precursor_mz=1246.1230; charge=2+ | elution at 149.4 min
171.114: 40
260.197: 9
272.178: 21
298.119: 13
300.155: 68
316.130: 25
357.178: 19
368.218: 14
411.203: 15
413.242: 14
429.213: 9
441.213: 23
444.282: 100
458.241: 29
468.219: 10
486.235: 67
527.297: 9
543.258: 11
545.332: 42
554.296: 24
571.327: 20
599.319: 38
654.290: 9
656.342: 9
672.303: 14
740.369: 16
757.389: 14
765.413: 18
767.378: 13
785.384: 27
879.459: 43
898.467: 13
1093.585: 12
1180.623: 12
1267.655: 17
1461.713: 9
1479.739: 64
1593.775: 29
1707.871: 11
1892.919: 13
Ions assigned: no assignments
First choice: unassigned
Observed mass: 2490.231 Da

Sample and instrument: Cleaved with trypsin. Peptides were fragmented with HCD and the spectra were recorded on Q Exactive HF.